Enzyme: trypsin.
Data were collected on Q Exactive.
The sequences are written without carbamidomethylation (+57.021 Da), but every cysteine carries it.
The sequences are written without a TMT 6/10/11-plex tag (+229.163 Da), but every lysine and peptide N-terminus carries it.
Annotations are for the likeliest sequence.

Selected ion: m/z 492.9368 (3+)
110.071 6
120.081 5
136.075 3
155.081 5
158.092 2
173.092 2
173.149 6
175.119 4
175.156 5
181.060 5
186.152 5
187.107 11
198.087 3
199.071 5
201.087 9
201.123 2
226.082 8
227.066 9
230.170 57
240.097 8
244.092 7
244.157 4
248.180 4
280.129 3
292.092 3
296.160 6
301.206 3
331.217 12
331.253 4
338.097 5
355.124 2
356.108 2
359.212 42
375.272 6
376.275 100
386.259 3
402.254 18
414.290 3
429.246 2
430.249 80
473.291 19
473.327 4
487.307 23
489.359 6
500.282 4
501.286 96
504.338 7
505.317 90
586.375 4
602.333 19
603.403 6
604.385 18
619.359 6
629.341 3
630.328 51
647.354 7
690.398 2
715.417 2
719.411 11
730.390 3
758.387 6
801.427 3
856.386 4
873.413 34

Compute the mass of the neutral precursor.
Applying (m/z − 1.00728) × 3 yields 1475.789 Da.

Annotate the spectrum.
ion	m/z
y_1 +K	376.275
y_2 +E	505.317
y_3 +V	604.385
y_4 +D	719.411
b_1 +E	359.212
b_2 +A	430.249
b_3 +A	501.286
b_4 +E	630.328
b_5 +Q	758.387
b_6 +D	873.413
y_2-18	487.307
y_2-18(2+)	244.157
y_3-18	586.375
b_6-17	856.386
a_1	331.217
a_2	402.254
a_3	473.291
a_4	602.333
a_5	730.390
int(AE-28)	173.092
int(AE)	201.087
int(QD)	244.092
cleaved tag	230.170

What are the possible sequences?
EAAEQDVEK
Confidence: 99%